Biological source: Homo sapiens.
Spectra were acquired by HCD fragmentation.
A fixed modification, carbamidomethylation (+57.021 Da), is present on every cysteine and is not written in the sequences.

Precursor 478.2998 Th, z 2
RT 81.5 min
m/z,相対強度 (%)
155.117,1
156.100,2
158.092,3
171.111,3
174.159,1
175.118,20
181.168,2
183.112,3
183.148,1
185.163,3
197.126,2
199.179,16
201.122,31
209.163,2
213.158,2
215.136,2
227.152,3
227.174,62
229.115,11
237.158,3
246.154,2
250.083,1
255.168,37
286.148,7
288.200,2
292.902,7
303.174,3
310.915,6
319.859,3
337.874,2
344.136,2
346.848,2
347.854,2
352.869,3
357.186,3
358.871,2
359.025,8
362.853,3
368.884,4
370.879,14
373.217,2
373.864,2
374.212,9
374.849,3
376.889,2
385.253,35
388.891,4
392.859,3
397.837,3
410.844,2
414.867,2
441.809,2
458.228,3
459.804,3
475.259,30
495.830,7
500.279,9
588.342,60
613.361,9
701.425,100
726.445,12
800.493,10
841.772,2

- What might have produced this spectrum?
  (+42.01)-LVIITAGAR
Posterior probability: 0.99
Not ruled out: none

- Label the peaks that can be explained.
  156.100 b1+, 158.092 y1-NH3+, 175.118 y1+, 185.163 int. VI-CO, 197.126 int. IT-H2O, 213.158 int. VI, 215.136 int. IT, 227.174 a2+, 237.158 b2-H2O+, 246.154 y2+, 255.168 b2+, 286.148 y3-NH3+, 303.174 y3+, 357.186 y4-NH3+, 374.212 y4+, 458.228 y5-NH3+, 475.259 y5+, 588.342 y6+, 701.425 y7+, 800.493 y8+

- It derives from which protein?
  L-lactate dehydrogenase A-like 6A (LDHAL6A, Q6ZMR3), residues 91 to 99 (other genes whose proteins hold it: 2).

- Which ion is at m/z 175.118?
  The signal at m/z 175.118 corresponds to y1+, namely the last residue (R), charge 1+.